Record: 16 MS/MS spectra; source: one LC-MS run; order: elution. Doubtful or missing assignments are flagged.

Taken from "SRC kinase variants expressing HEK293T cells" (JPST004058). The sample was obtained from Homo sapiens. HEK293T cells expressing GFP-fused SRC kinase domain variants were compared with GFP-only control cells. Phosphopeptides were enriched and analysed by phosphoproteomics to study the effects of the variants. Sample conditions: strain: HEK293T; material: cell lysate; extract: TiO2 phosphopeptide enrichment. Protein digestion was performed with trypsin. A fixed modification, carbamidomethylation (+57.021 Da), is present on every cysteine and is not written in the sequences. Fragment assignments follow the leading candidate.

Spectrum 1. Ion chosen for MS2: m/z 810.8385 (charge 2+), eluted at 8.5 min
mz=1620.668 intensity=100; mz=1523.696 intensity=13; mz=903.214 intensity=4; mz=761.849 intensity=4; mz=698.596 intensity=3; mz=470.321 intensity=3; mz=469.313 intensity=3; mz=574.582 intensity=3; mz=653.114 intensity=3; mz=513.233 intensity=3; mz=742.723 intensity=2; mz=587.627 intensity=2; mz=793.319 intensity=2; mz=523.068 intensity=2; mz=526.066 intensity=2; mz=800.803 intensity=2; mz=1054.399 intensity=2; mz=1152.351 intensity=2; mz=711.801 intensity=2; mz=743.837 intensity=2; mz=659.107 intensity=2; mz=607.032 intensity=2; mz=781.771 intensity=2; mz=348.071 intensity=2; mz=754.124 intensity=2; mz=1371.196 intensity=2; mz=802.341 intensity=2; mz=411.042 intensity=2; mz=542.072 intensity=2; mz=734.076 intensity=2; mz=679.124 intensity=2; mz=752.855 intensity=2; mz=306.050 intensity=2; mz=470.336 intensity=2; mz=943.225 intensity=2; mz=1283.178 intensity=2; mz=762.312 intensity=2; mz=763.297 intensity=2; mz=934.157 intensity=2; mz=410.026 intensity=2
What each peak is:
y4	469.31
b10	1152.35
b10-H3PO4	1054.40
prec-H3PO4++	761.85
prec	1620.67
Ranking: {"RAS[Phospho]EDTTSGS[Phospho]PPKK": 0.15, "RASEDT[Phospho]TSGS[Phospho]PPKK": 0.10, "RASEDTTS[Phospho]GS[Phospho]PPKK": 0.10, "RASEDTT[Phospho]SGS[Phospho]PPKK": 0.05}
Localization is not certain.
Observed mass: 1619.662 Da

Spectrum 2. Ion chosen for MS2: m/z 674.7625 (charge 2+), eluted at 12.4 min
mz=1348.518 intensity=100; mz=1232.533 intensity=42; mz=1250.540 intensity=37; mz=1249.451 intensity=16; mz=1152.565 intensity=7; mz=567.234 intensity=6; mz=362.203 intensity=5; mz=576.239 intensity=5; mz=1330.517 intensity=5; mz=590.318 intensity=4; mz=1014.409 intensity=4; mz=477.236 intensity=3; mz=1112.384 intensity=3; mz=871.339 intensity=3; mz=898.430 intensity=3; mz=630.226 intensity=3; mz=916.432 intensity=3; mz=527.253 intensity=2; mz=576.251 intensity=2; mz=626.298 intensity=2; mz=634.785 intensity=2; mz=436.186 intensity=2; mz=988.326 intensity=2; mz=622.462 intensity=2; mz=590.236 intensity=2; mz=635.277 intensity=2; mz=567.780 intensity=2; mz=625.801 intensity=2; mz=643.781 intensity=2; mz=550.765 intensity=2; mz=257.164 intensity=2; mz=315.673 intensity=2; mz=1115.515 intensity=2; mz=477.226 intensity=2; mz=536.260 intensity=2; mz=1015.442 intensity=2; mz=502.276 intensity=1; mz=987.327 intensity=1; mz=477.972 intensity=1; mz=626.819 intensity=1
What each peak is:
y3 +SQK	362.20
y4 +D	477.23
y5 +L	590.32
y9	1112.38
y10 +H	1249.45
b8	987.33
y9-H3PO4	1014.41
y10-H3PO4++	576.24
prec	1348.52
Ranking: {"VHS[Phospho]TSS[Phospho]LDSQK": 0.35, "VHS[Phospho]TS[Phospho]SLDSQK": 0.25, "VHS[Phospho]T[Phospho]SSLDSQK": 0.15}
Localization is not certain.
Observed mass: 1347.510 Da

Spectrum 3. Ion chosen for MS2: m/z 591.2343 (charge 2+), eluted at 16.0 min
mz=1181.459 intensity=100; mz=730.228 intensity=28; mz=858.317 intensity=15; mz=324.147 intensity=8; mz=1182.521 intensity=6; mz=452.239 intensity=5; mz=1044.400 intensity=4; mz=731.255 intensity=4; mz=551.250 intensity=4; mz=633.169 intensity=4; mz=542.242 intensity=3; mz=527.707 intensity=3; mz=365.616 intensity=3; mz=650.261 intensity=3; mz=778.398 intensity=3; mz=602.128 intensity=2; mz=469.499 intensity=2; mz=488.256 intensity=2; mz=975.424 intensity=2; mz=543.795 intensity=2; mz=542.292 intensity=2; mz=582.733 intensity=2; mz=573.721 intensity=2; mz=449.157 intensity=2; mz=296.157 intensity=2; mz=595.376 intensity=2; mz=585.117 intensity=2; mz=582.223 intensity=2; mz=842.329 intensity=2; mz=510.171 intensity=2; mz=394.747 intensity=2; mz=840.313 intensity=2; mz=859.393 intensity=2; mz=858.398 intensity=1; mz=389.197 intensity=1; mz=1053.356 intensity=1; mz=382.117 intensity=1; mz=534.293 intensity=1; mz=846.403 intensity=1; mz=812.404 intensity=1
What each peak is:
y3 +Y[Phospho]Y[Phospho]K	633.17
y4 +P	730.23
y4++	365.62
y5 +K	858.32
y6 +W	1044.40
b2 +HW	324.15
b3 +K	452.24
prec-H3PO4++	542.24
prec-H2O++	582.22
prec	1181.46
Ranking: {"HWKPY[Phospho]Y[Phospho]K": 0.99}
Mods: phosphorylation on Y5 and phosphorylation on Y6
Elemental formula: C52H70N12O16P2
Calculated monoisotopic mass: 1180.4508 Da
Error: +2.7 ppm
Matched intensity: 73%
Observed mass: 1180.454 Da

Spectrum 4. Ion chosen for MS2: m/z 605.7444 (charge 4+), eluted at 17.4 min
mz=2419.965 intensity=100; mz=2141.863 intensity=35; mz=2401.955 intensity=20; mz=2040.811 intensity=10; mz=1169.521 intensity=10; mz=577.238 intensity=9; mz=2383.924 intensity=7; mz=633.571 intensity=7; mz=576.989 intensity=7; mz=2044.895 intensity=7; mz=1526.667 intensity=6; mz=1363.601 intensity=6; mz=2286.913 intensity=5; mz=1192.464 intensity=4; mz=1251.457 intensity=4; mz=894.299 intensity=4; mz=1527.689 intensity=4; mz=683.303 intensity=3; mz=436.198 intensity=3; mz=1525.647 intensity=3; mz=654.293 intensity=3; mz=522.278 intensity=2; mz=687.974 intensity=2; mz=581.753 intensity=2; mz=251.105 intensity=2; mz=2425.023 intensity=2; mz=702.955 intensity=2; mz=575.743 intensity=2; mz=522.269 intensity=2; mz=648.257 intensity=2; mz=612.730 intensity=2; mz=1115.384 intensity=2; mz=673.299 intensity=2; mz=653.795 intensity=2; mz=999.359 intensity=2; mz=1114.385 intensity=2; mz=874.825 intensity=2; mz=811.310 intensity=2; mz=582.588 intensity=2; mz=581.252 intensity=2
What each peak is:
y4	522.27
y10	1169.52
y11++ +H	653.80
y11+++	436.20
y12 +G	1363.60
y13 +Y	1526.67
y16+++ +YRD	654.29
y17+++ +T	687.97
y18++++ +Y[Phospho]	576.99
b6	894.30
b8 +YG	1114.39
b9 +H	1251.46
b15+++	633.57
y12-H2O++	673.30
y17-NH3	2044.90
y18-H2O	2286.91
prec-H3PO4++++	581.25
prec	2419.97
y18++++ iso1	577.24
b8 iso1	1115.38
Ranking: {"DY[Phospho]TYRDYGHSSSRDDYPSR": 0.40, "DYTY[Phospho]RDYGHSSSRDDYPSR": 0.35, "DYT[Phospho]YRDYGHSSSRDDYPSR": 0.10}
Localization is not certain.
Observed mass: 2418.948 Da

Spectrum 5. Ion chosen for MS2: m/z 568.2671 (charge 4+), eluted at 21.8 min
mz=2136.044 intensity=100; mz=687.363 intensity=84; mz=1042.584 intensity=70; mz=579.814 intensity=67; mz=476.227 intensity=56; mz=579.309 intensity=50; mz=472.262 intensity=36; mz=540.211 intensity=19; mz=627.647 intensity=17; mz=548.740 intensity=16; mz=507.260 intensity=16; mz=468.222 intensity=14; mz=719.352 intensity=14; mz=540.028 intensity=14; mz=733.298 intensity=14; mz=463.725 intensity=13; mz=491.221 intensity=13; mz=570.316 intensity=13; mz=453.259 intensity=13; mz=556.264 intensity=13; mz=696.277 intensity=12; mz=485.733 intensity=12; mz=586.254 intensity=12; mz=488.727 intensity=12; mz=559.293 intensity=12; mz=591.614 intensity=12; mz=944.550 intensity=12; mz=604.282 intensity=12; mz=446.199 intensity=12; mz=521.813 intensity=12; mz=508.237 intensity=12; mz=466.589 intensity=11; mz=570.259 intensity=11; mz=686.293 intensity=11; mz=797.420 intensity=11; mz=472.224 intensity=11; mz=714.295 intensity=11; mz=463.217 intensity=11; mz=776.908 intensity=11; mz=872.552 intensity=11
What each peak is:
y6	687.36
y9++ +AGK	472.26
y10 +V	1042.58
y11++ +D	579.31
y13++ +S[Phospho]I	719.35
b6-H2O	714.30
y11++ iso1	579.81
Ranking: {"ESKEEETS[Phospho]IDVAGKPNEVTK": 0.60, "ES[Phospho]KEEETSIDVAGKPNEVTK": 0.15, "ESKEEET[Phospho]SIDVAGKPNEVTK": 0.10}
Localization is not certain.
Observed mass: 2269.039 Da

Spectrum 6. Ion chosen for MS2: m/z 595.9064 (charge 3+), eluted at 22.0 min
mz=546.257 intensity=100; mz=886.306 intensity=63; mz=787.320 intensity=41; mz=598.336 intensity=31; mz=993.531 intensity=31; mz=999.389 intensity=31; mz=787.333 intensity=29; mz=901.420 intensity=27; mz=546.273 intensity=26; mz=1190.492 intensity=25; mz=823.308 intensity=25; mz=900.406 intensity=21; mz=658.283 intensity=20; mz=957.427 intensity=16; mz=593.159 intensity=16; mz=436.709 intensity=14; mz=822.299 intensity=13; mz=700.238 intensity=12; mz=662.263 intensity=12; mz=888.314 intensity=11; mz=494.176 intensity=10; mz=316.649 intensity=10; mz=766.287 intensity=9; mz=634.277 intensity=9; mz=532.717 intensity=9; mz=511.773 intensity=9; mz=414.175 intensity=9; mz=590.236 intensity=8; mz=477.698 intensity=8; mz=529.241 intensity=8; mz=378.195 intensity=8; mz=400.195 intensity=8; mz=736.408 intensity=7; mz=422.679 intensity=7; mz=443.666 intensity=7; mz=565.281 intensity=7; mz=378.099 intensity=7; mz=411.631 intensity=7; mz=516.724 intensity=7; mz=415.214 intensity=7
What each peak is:
y4	700.24
y6 +GE	886.31
y7 +L	999.39
b3 +DQR	400.20
b4 +E	529.24
b5 +E	658.28
b6 +E	787.32
b7 +L	900.41
b8 +G	957.43
prec-NH3+++	590.24
Ranking: {"DQREEELGEY[Phospho]YM[Oxidation]K": 0.65, "DQREEELGEYY[Phospho]M[Oxidation]K": 0.35}
Localization is not certain.
Observed mass: 1784.697 Da

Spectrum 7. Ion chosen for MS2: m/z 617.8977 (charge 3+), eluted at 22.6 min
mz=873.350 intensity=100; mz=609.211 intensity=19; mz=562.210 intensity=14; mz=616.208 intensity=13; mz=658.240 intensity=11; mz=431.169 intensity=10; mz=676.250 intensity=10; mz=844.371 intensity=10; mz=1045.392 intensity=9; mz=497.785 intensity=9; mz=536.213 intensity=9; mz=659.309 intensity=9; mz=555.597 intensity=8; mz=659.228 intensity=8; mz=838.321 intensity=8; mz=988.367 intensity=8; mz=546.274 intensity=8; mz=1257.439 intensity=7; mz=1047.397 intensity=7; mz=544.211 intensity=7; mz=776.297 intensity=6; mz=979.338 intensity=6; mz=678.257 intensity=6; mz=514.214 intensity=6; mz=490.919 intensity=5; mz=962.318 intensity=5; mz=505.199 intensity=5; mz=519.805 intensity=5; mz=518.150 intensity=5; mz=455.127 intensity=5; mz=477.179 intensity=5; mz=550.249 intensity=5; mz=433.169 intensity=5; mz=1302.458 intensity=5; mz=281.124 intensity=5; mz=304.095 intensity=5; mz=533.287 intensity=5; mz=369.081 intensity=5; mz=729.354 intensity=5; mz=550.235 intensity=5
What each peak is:
y7	776.30
y8 +P	873.35
y9 +D	988.37
y10 +G	1045.39
b6	431.17
b7 +M	562.21
b8 +N	676.25
b11 +MGD	979.34
b8-H2O	658.24
b8-NH3	659.23
b11-NH3	962.32
int MGD	304.10
Ranking: {"MGGGGAMNMGDPY[Phospho]GSGGQK": 0.85}
Mods: phosphorylation on Y13
Elemental formula: C70H111N22O29PS3
Calculated monoisotopic mass: 1850.6787 Da
Error: -4.0 ppm
Matched intensity: 50%
Observed mass: 1850.671 Da

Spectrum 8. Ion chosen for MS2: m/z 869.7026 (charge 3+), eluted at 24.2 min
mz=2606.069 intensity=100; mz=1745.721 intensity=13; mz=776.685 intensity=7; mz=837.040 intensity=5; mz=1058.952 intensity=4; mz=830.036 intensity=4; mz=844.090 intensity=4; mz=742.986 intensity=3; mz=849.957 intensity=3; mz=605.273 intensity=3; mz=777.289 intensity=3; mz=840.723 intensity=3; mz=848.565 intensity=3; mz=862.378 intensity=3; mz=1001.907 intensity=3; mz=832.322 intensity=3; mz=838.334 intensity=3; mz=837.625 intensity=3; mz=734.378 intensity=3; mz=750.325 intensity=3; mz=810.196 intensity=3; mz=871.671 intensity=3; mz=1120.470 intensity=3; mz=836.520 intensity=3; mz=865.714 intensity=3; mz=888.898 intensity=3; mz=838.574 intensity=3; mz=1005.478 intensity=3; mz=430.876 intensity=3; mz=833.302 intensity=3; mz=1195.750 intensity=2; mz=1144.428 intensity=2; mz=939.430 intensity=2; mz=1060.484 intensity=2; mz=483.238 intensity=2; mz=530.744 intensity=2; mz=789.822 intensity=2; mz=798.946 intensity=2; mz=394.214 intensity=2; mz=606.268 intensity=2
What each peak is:
y14	1745.72
y16++ +QE	1001.91
b6	605.27
b8 +QE	862.38
y15-H3PO4++	888.90
b5-H3PO4	394.21
prec-H3PO4+++	837.04
Ranking: {"GGS[Phospho]PIIQEPEEPSEHREESS[Phospho]PR": 0.45, "GGS[Phospho]PIIQEPEEPSEHREES[Phospho]SPR": 0.10}
Localization is not certain.
Observed mass: 2606.086 Da

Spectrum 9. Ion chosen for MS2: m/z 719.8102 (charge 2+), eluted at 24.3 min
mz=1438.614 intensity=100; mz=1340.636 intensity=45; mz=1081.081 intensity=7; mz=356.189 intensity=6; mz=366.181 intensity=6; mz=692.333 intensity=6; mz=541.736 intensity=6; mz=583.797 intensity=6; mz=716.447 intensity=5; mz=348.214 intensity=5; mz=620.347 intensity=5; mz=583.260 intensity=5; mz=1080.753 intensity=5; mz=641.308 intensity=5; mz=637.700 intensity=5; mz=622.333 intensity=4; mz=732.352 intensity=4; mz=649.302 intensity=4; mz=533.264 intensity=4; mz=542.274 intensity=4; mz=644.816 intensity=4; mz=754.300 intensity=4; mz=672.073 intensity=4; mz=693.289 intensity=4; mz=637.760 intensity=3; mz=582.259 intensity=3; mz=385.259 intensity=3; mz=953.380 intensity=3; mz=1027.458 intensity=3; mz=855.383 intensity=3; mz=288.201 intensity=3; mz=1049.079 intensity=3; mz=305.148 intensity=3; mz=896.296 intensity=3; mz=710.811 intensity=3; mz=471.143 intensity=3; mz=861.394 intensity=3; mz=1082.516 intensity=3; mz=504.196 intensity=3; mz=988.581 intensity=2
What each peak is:
y2 +IR	288.20
y3 +P	385.26
y5 +PS[Phospho]	649.30
y7 +HS[Phospho]	953.38
y9++ +PL	582.26
y7-H3PO4	855.38
y9-H3PO4++	533.26
y10-H3PO4++	583.80
b7-H3PO4	692.33
prec-H2O++	710.81
Ranking: {"SSTPLHS[Phospho]PS[Phospho]PIR": 0.90}
Mods: phosphorylation on S7 and phosphorylation on S9
Elemental formula: C55H93N17O24P2
Calculated monoisotopic mass: 1437.6055 Da
Error: +0.3 ppm
Matched intensity: 13%
Observed mass: 1437.606 Da

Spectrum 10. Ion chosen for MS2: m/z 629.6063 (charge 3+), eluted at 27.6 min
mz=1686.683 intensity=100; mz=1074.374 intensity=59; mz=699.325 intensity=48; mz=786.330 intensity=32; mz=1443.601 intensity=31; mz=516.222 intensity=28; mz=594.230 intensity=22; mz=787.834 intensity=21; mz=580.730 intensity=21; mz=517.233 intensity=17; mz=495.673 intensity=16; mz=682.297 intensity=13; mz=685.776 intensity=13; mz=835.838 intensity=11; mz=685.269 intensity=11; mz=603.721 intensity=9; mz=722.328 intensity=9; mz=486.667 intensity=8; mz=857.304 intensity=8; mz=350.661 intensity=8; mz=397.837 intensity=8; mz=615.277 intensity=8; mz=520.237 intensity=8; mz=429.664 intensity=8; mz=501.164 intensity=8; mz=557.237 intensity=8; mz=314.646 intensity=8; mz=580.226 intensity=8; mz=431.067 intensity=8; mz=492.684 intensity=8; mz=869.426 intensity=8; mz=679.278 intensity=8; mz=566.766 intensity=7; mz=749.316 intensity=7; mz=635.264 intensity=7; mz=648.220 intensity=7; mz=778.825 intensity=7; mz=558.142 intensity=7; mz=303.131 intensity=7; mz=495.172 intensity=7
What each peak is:
y11	1443.60
y13++ +GA	786.33
y14 +D	1686.68
y12-NH3++	749.32
Ranking: {"SLDGASVNENHEIY[Phospho]MK": 0.55}
Observed mass: 1885.797 Da

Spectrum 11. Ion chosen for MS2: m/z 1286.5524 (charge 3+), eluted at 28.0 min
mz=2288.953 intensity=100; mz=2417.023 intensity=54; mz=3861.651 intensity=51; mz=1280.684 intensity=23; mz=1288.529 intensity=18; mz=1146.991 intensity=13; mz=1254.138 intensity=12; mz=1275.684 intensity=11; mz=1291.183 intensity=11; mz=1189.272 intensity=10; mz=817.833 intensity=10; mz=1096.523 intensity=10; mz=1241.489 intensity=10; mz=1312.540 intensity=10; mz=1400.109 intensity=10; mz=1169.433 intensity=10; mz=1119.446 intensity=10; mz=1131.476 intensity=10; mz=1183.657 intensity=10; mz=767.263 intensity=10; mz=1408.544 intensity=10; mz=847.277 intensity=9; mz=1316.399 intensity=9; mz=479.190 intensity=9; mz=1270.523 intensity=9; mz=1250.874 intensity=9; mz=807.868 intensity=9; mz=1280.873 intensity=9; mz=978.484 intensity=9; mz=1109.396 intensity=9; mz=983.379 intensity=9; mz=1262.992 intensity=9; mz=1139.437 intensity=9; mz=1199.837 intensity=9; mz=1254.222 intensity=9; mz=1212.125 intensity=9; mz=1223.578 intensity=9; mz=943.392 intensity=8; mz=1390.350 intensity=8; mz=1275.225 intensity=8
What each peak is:
y15++	817.83
y21	2288.95
y22 +Q	2417.02
b12	1241.49
prec-NH3+++	1280.87
Ranking: {"TCESSNTSATTTSIQPNLENSNSSSELNSS[Phospho]QSESAK": 0.15, "TCESSNTSATTTSIQPNLENSNSSSELNSSQS[Phospho]ESAK": 0.15, "TCESSNTSATTTSIQPNLENSNSSSELNSSQSES[Phospho]AK": 0.10, "TCESSNTSATTTSIQPNLENSNSSSELNS[Phospho]SQSESAK": 0.10}
Localization is not certain.
Observed mass: 3856.635 Da

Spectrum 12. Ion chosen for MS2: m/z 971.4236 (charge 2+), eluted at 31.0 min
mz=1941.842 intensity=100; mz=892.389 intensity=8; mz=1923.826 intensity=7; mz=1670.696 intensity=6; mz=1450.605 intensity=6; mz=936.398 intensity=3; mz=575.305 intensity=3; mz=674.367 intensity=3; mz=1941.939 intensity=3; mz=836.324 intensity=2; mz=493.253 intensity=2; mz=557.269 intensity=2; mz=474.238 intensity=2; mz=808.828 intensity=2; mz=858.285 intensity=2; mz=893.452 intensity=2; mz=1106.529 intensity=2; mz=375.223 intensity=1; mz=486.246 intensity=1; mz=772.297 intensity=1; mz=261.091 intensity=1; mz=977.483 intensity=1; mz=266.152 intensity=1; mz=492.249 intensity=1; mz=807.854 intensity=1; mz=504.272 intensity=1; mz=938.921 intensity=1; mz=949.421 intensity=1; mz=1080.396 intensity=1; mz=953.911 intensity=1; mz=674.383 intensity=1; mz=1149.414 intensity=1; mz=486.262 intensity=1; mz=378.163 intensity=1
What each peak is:
y3 +VEK	375.22
y4 +E	504.27
y5 +A	575.31
y6 +V	674.37
y9 +DST	977.48
y10 +E	1106.53
y12 +TY[Phospho]	1450.61
y14 +GY	1670.70
y15++ +I	892.39
b5	492.25
b7 +TY[Phospho]	836.32
b9 +ED	1080.40
y4-H2O	486.26
b5-H2O	474.24
b10-H2O	1149.41
prec	1941.84
Ranking: {"ASIGYTY[Phospho]EDSTVAEVEK": 0.95}
Mods: phosphorylation on Y7
Elemental formula: C81H125N18O35P
Calculated monoisotopic mass: 1940.8292 Da
Error: +1.8 ppm
Matched intensity: 81%
Observed mass: 1940.833 Da

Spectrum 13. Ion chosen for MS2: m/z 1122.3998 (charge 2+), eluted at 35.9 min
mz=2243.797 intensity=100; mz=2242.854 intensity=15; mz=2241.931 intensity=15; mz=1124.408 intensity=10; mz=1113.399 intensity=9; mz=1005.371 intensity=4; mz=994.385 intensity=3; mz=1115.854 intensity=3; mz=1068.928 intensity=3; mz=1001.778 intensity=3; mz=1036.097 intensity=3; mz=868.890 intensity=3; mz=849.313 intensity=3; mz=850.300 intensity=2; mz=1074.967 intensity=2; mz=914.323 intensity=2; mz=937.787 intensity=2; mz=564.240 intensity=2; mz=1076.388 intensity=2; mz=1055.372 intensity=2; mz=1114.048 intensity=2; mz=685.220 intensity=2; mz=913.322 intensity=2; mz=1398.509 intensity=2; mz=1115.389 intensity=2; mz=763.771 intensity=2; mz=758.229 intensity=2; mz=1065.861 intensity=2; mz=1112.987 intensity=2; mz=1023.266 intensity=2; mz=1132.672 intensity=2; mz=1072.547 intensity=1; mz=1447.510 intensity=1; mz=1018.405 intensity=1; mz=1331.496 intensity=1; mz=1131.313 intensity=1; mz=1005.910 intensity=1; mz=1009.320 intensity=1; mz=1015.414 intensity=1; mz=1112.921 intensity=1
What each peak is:
y7	849.31
y11	1331.50
y17++	1005.37
b6	685.22
b8 +LD	913.32
b9 +Y	1076.39
b10-H2O	1115.39
prec-H2O++	1113.40
prec	2243.80
b8 iso1	914.32
Ranking: {"SM[Oxidation]GYDDLDYGMMSDY[Phospho]GTAR": 0.35, "SM[Oxidation]GYDDLDYGMMS[Phospho]DYGTAR": 0.35, "SM[Oxidation]GYDDLDYGMMSDYGT[Phospho]AR": 0.15}
Localization is not certain.
Observed mass: 2242.785 Da

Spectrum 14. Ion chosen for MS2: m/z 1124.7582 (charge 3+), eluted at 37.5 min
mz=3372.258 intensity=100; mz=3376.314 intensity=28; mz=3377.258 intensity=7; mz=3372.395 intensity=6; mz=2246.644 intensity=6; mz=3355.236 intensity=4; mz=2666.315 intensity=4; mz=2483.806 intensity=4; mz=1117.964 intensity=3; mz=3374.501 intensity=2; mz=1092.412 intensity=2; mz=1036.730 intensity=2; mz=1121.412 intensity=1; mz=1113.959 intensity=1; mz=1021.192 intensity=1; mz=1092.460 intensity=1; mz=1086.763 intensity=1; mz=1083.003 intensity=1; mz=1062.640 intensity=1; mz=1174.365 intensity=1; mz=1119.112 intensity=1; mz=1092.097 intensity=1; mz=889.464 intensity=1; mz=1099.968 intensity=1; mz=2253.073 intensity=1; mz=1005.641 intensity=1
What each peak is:
prec-H3PO4+++	1092.10
prec	3372.26
Ranking: {"YFDTNSEVEEESEEDEDY[Phospho]IPS[Phospho]EDWKK": 0.15, "YFDTNSEVEEES[Phospho]EEDEDY[Phospho]IPSEDWKK": 0.05, "YFDTNS[Phospho]EVEEESEEDEDY[Phospho]IPSEDWKK": 0.05, "YFDT[Phospho]NSEVEEESEEDEDY[Phospho]IPSEDWKK": 0.05}
Localization is not certain.
Observed mass: 3371.253 Da

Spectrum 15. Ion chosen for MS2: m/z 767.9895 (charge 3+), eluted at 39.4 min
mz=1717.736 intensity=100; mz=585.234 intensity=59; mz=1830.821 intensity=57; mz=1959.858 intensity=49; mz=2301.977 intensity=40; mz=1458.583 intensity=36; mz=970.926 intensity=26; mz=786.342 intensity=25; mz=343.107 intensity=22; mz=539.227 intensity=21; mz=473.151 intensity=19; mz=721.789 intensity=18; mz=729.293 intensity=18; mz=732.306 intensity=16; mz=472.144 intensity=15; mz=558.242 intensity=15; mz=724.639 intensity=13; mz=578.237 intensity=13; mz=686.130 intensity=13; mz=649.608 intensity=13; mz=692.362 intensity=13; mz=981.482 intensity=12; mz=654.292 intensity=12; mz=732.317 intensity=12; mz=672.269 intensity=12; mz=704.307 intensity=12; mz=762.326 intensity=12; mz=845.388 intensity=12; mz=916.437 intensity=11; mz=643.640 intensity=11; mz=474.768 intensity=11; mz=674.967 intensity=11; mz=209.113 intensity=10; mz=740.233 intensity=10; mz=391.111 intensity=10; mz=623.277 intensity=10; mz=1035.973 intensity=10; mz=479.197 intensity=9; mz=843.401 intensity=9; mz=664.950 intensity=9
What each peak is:
y11++	578.24
y13++ +ST	672.27
y14++ +N	729.29
y16 +FL	1717.74
y17 +L	1830.82
y18 +E	1959.86
b2 +Y[Phospho]V	343.11
b3 +E	472.14
b4 +L	585.23
b5 +F	732.31
b6 +L	845.39
a5	704.31
prec-NH3+++	762.33
Ranking: {"Y[Phospho]VELFLNSTAGASGGAY[Phospho]EHR": 0.45, "Y[Phospho]VELFLNSTAGAS[Phospho]GGAYEHR": 0.40}
Localization is not certain.
Observed mass: 2300.947 Da

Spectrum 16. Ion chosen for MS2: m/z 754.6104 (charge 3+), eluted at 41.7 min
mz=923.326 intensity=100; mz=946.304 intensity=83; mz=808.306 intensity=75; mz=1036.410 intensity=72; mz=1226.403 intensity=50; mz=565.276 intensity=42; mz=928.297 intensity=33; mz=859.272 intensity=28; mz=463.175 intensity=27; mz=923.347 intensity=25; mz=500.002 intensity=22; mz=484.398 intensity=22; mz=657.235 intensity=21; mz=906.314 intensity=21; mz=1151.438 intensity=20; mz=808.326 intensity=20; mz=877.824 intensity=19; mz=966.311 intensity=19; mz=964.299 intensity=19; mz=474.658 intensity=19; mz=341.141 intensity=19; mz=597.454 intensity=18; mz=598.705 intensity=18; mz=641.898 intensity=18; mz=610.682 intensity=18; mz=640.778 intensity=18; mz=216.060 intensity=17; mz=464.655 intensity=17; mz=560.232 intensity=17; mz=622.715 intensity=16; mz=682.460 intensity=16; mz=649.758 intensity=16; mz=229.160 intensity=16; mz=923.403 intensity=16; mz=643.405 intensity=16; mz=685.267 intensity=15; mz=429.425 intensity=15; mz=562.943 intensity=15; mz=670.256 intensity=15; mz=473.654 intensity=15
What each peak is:
y4	565.28
y5 +Y[Phospho]	808.31
y6 +D	923.33
y7 +L	1036.41
y8 +D	1151.44
y9++ +F	649.76
b9	964.30
b11 +FD	1226.40
b4-H2O	341.14
b8-H2O	859.27
b9-H2O	946.30
Ranking: {"SAAEMY[Phospho]GSSFDLDY[Phospho]DFQR": 0.65, "S[Phospho]AAEMYGSSFDLDY[Phospho]DFQR": 0.20, "SAAEMYGS[Phospho]SFDLDY[Phospho]DFQR": 0.05}
Localization is not certain.
Observed mass: 2260.809 Da